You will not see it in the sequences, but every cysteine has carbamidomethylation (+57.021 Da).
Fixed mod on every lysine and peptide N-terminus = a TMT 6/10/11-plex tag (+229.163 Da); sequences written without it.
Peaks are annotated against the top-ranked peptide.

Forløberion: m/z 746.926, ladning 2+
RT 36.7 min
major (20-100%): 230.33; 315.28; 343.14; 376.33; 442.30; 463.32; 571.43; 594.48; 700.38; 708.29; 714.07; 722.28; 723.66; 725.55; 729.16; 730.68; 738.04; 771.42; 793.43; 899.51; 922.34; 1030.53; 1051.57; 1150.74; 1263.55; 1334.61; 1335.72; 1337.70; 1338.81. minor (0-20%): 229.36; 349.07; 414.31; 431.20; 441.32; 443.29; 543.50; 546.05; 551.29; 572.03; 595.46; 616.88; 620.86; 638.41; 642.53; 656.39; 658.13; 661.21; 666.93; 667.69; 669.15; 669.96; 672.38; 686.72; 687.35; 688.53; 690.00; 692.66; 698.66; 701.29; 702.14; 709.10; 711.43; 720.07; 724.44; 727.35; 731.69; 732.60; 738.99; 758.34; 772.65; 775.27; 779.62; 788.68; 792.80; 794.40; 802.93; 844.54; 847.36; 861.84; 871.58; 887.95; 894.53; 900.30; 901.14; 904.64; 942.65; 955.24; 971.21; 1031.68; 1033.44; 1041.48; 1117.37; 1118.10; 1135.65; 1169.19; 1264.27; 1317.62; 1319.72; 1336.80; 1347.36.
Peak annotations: y1 376.33; y2 463.32; y3 594.48; y4 722.28; y5 793.43; y6 922.34; y7 1051.57; y8 1150.74; b1 343.14; b2 442.30; b3 571.43; b4 700.38; b5 771.42; b6 899.51; b7 1030.53; y5-H2O 775.27; y7-H2O 1033.44; a1 315.28; a2 414.31; a3 543.50; precursor-H2O²⁺ 738.04; b2 13C 443.29; y3 13C 595.46; b4 13C 701.29; y5 13C 794.40; b7 13C 1031.68
Candidate: LVEEAQMSK
ID confidence: secure
Modified residues: only the fixed ones
Chemical formula: C59[13C]8H115N13[15N]2O20S
Calculated monoisotopic mass: 1491.8373 Da
Intensity explained: 46%
Observed mass: 1491.837 Da

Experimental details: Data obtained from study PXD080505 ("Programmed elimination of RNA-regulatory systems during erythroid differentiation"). Species in the dataset: Homo sapiens and Mus musculus. Sample conditions: material: sorted blood reticulocytes; method: TMT multiplexed, SPS-MS3 with FAIMS; fraction: BPRP fraction 03. Digestion of the proteins employed trypsin. Dissociation method: CID. MS2 resolution: low (0.5 m/z tolerance).